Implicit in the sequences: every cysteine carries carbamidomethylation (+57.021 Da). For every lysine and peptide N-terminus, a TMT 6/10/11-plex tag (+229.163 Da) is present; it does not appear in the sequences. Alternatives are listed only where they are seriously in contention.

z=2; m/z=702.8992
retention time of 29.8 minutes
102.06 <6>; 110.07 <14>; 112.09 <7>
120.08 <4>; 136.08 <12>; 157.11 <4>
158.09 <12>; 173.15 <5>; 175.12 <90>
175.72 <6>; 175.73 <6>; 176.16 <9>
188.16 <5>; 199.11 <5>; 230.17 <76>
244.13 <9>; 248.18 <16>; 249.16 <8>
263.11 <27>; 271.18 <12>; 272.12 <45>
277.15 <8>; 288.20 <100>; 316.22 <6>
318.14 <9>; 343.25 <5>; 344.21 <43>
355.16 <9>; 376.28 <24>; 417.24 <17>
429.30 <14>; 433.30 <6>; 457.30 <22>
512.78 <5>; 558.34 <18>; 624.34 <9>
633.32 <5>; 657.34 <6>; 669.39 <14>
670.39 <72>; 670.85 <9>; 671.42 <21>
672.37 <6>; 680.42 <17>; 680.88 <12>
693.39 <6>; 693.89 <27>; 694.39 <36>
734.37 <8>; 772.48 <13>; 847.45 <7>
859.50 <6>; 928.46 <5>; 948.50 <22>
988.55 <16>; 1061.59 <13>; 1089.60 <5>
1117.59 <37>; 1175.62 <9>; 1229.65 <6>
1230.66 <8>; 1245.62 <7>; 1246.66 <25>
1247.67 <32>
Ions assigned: 175.12 [y1 +R] | 288.20 [y2 +I] | 417.24 [y3 +E] | 633.32 [y5 +SE] | 734.37 [y6 +T] | 847.45 [y7 +I] | 948.50 [y8 +T] | 1061.59 [y9 +I] | 344.21 [b1 +N] | 457.30 [b2 +I] | 558.34 [b3 +T] | 671.42 [b4 +I] | 772.48 [b5 +T] | 859.50 [b6 +S] | 988.55 [b7 +E] | 1117.59 [b8 +E] | 157.11 [y1-18] | 158.09 [y1-17] | 271.18 [y2-17] | 316.22 [a1] | 429.30 [a2] | 1089.60 [a8] | 693.89 [parent-18^2] | 694.39 [parent-17^2] | 102.06 [imm. E] | 112.09 [imm. R-17] | 230.17 [whole tag]
Proposed peptides:
* NITITSEEIR, 99%
Mods: only the fixed ones
Chemical formula: C57[13C]4H106N15[15N]O21
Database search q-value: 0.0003
From protein: Cell shape-determining protein MreB (mreB, A0A6P1ZK34)
Position in protein: 248-257
Protein's organism: Oceanidesulfovibrio marinus
Specificity: one end was not made by the enzyme

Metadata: The sample originates from Oceanidesulfovibrio marinus. Sample details: run type: fraction series; strain: CS1; material: cells. Proteins were proteolysed with trypsin. Fragmentation: HCD; instrument: Q Exactive Plus.